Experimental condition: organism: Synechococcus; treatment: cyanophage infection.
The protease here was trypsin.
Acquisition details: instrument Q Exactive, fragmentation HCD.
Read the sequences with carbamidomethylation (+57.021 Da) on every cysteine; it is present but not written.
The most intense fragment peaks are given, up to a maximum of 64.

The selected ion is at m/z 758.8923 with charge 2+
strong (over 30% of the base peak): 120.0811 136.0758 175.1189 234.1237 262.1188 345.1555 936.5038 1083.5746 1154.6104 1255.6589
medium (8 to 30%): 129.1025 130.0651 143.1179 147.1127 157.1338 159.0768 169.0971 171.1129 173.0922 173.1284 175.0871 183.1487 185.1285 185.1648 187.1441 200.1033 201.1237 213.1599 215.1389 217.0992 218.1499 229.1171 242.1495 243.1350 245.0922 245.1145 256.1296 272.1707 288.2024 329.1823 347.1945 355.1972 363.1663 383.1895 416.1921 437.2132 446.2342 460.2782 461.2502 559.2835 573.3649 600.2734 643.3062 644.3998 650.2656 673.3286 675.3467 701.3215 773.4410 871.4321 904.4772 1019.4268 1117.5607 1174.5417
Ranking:
#1 NFTAFYEALLEAK - 0.90
Mods: none
Mass error: +6.0 ppm
Explained intensity: 58%
Cleavages seen: 11 of 12
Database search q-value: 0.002
Observed mass: 1515.770 Da
Residues the ladder does not order: N1-F2
Annotated peaks: 120.08 (imm(F)) | 129.10 (y1-H2O) | 136.08 (imm(Y)) | 147.11 (y1) | 157.13 (int AL-CO) | 173.09 (int TA) | 185.13 (int AL) | 201.12 (y2-NH3) | 215.14 (int LE-CO) | 218.15 (y2) | 234.12 (a2) | 243.14 (int LE) | 245.09 (b2-NH3) | 262.12 (b2) | 329.18 (y3-H2O) | 345.16 (b3-H2O) | 347.19 (y3) | 363.17 (b3) | 416.19 (b4-H2O) | 460.28 (y4) | 573.36 (y5) | 644.40 (y6) | 773.44 (y7) | 936.50 (y8) | 1083.57 (y9) | 1154.61 (y10) | 1255.66 (y11)